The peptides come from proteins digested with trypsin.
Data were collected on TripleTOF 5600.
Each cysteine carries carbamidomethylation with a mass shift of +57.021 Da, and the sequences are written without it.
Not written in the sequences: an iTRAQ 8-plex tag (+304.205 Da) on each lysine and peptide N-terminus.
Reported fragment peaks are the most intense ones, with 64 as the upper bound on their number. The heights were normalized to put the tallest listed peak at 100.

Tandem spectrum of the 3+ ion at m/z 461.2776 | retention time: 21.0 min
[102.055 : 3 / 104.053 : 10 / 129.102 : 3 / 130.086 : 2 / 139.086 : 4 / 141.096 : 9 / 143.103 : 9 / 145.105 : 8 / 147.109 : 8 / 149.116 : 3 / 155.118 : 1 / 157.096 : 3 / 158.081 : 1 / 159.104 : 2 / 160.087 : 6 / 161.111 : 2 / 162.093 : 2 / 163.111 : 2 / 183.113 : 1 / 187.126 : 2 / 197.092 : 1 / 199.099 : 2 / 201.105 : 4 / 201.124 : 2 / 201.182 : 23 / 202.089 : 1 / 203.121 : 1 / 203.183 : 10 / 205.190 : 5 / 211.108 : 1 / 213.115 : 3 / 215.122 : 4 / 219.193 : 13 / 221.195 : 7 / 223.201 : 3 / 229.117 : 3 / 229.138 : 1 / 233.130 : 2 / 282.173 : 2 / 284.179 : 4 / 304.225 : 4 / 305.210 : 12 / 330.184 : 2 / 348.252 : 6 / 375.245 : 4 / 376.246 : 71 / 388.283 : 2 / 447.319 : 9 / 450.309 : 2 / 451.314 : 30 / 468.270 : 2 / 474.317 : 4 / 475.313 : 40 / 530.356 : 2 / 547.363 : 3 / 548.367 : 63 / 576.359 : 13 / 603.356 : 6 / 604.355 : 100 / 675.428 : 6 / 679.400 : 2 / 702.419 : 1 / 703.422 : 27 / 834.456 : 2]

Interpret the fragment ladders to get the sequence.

In neutral form, the 3+ precursor at m/z 461.2776 has a mass of 1380.811 Da.

y ladder as read from the C-terminus, with water plus a proton (19.018) as the base:
y1 451.314: +432.296 = K(+304.21)
y2 548.367: +97.053 = P
y3 679.400: +131.033 = M
Delta mass, final y ion to intact peptide (MH+): 702.42 = a gap, left open

b series, read from the N-terminus, starting from a proton (1.007):
b1 376.246: +375.239 = A with the terminal +304.21
b2 475.313: +99.067 = V
b3 604.355: +129.042 = E
b4 703.422: +99.067 = V
b5 834.456: +131.034 = M
Subtracting water and the last b ion from MH+: 529.35 = tentatively K(+304.21) + P, order unknown

Spectrum assigned to AVEVMPK (calc. 1380.826 Da).

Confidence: near certain, 99%
Peak assignments:
102.055 → E immonium
104.053 → M immonium
211.108 → internal VE-H2O
229.117 → internal VE
305.210 → whole tag
348.252 → a1
376.246 → b1
447.319 → a2
451.314 → y1
475.313 → b2
530.356 → y2-H2O
548.367 → y2
576.359 → a3
604.355 → b3
675.428 → a4
679.400 → y3
703.422 → b4
834.456 → b5